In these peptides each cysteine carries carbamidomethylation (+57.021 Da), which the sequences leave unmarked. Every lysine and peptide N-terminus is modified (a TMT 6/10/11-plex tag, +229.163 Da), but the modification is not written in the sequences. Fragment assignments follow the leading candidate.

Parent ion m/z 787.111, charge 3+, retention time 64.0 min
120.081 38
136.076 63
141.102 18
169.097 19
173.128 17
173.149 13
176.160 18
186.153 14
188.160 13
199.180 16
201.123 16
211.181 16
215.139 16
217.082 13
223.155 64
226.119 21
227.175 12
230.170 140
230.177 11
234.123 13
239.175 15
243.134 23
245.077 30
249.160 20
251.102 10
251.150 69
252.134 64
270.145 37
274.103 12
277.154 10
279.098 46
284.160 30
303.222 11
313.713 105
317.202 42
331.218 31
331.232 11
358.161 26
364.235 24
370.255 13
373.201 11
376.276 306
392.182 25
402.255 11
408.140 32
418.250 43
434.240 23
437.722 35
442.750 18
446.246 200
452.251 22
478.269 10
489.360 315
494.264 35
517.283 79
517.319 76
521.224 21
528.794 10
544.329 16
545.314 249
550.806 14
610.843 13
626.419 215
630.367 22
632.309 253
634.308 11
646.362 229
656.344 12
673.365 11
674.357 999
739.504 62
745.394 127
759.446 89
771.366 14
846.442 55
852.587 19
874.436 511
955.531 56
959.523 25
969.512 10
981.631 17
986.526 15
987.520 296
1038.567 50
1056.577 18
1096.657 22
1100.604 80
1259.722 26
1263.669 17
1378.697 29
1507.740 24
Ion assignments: 136.08: imm Y, 199.18: internal-II-CO, 215.14: internal-LE-CO, 217.08: internal-DE-CO, 223.16: internal-LH-CO, 227.18: internal-II, 230.17: whole tag, 243.13: internal-LE, 245.08: internal-DE, 249.16: internal-IY-CO, 251.10: internal-YD-CO, 251.15: internal-LH, 277.15: internal-IY, 279.10: internal-YD, 303.22: a1, 313.71: y3 2+, 331.22: b1, 358.16: internal-DLE, 364.24: internal-LLH, 370.26: y4 2+, 376.28: y1, 392.18: internal-IYD, 402.26: b2, 408.14: internal-YDE, 489.36: y2, 517.28: b3, 521.22: internal-IYDE, 626.42: y3, 630.37: y8 2+, 632.31: b4, 739.50: y4, 745.39: b5, 846.44: a6, 852.59: y5, 874.44: b6, 959.52: a7, 969.51: b7-H2O, 981.63: y6, 987.52: b7, 1096.66: y7, 1100.60: b8, 1259.72: y8, 1263.67: b9, 1378.70: b10, 1507.74: b11
Rank 1: TADDLEIIYDELLHIK (99%)
PTMs: only the fixed ones; Molecular formula: C102[13C]8H177N21[15N]2O33; Theoretical neutral mass: 2358.3088 Da; Explained intensity: 55%; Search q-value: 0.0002; From protein: Rap guanine nucleotide exchange factor 4 (Rapgef4, D3KR63); Protein's organism: Rattus norvegicus

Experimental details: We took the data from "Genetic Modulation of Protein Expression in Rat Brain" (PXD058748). Species: Rattus norvegicus. The sample: material: whole brain. Digestion: trypsin. Instrument used: Orbitrap Fusion. Fragmentation used: HCD.